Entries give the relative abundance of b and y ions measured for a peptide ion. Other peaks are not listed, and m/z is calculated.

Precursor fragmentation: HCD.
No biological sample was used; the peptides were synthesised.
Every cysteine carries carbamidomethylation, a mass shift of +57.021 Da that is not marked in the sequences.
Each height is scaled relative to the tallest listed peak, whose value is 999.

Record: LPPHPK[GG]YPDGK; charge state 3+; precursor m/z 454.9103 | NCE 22
(204.134;130) (y2)
(211.144;110) (b2)
(416.214;20) (y4)
(445.256;50) (b4)
(459.738;140) (y7^2)
(528.267;60) (y8^2)
(576.793;999) (y9^2)
(579.277;10) (y5)
(580.298;90) (b9^2)
(625.320;629) (y10^2)
(918.468;120) (y7)

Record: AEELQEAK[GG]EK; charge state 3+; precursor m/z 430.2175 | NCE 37
(147.113;230) (y1)
(201.087;999) (b2)
(276.155;270) (y2)
(330.130;599) (b3)
(443.214;350) (b4)
(518.293;579) (y3)
(571.272;30) (b5)
(589.330;490) (y4)
(718.373;320) (y5)
(846.432;80) (y6)
(959.516;20) (y7)

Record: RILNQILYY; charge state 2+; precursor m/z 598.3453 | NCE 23
(182.081;210) (y1)
(249.163;40) (b4^2)
(313.193;50) (b5^2)
(345.145;529) (y2)
(369.735;240) (b6^2)
(383.277;20) (b3)
(426.277;320) (b7^2)
(458.229;60) (y3)
(497.319;10) (b4)
(507.808;140) (b8^2)
(571.313;10) (y4)
(625.378;120) (b5)
(738.462;330) (b6)
(851.546;999) (b7)
(1014.609;270) (b8)

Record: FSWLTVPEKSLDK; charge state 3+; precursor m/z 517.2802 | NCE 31
(147.113;90) (y1)
(235.108;200) (b2)
(262.140;40) (y2)
(375.224;20) (y3)
(408.727;410) (y7^2)
(421.187;30) (b3)
(458.261;80) (y8^2)
(462.256;70) (y4)
(508.785;70) (y9^2)
(565.327;300) (y10^2)
(590.351;90) (y5)
(635.319;10) (b5)
(658.366;240) (y11^2)
(701.882;170) (y12^2)
(719.393;40) (y6)
(816.446;999) (y7)
(915.515;140) (y8)
(1016.562;340) (y9)
(1129.646;90) (y10)

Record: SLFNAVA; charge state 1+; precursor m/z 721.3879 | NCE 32
(189.123;60) (y2)
(201.123;410) (b2)
(348.192;200) (b3)
(374.203;110) (y4)
(462.235;200) (b4)
(533.272;999) (b5)
(632.340;100) (b6)

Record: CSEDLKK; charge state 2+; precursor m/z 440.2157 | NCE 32
(147.113;979) (y1)
(248.070;509) (b2)
(275.208;619) (y2)
(316.684;30) (y5^2)
(360.200;130) (y6^2)
(367.163;10) (b6^2)
(377.113;190) (b3)
(388.292;589) (y3)
(492.139;739) (b4)
(503.319;509) (y4)
(605.224;70) (b5)
(632.361;769) (y5)
(719.393;999) (y6)
(733.319;40) (b6)

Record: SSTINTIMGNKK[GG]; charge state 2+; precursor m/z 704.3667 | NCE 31
(175.071;40) (b2)
(261.156;200) (y1)
(276.119;220) (b3)
(389.203;80) (b4)
(389.251;200) (y2)
(560.315;609) (y4)
(604.294;70) (b6)
(691.356;999) (y5)
(717.378;30) (b7)
(804.440;440) (y6)
(905.487;460) (y7)
(1019.530;819) (y8)
(1132.614;100) (y9)
(1233.662;30) (y10)

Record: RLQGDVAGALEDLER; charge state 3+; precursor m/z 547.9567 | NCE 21
(175.119;50) (y1)
(285.653;20) (b5^2)
(304.162;80) (y2)
(331.161;30) (y5^2)
(335.188;70) (b6^2)
(370.706;170) (b7^2)
(387.703;340) (y6^2)
(398.251;20) (b3)
(399.217;300) (b8^2)
(417.246;90) (y3)
(423.222;70) (y7^2)
(434.735;500) (b9^2)
(451.733;130) (y8^2)
(487.251;110) (y9^2)
(491.277;230) (b10^2)
(532.273;460) (y4)
(555.799;70) (b11^2)
(570.299;150) (b5)
(613.312;50) (b12^2)
(661.315;999) (y5)
(669.368;360) (b6)
(669.854;20) (b13^2)
(734.376;10) (b14^2)
(740.405;270) (b7)
(774.399;470) (y6)
(797.426;390) (b8)
(845.436;90) (y7)
(868.464;709) (b9)
(902.458;300) (y8)
(973.495;40) (y9)
(981.548;60) (b10)

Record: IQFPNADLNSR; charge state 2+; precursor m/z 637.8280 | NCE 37
(175.119;70) (y1)
(242.150;689) (b2)
(262.151;40) (y2)
(376.194;60) (y3)
(389.218;50) (b3)
(443.723;170) (y8^2)
(489.278;440) (y4)
(517.257;20) (y9^2)
(604.305;110) (y5)
(675.342;160) (y6)
(789.385;240) (y7)
(886.438;999) (y8)
(1033.506;440) (y9)

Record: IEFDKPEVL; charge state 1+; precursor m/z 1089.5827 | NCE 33
(231.170;60) (y2)
(243.134;999) (b2)
(390.202;130) (b3)
(457.266;240) (y4)
(505.229;350) (b4)
(585.361;180) (y5)
(633.324;170) (b5)
(700.388;60) (y6)
(730.377;70) (b6)
(847.456;80) (y7)
(859.420;150) (b7)
(958.488;270) (b8)
(976.499;70) (y8)

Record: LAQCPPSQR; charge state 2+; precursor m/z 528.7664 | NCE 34
(175.119;80) (y1)
(185.128;130) (b2)
(292.661;180) (y5^2)
(303.178;20) (y2)
(313.187;130) (b3)
(372.677;30) (y6^2)
(390.210;30) (y3)
(436.706;10) (y7^2)
(473.218;20) (b4)
(487.262;150) (y4)
(584.315;999) (y5)
(744.346;370) (y6)
(872.404;120) (y7)
(943.441;60) (y8)

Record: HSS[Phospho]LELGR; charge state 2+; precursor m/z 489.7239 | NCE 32
(175.119;360) (y1)
(225.098;999) (b2)
(232.140;190) (y2)
(294.179;60) (y5^2)
(345.224;480) (y3)
(392.097;50) (b3)
(474.267;260) (y4)
(587.351;579) (y5)
(634.223;130) (b5)
(841.382;120) (y7)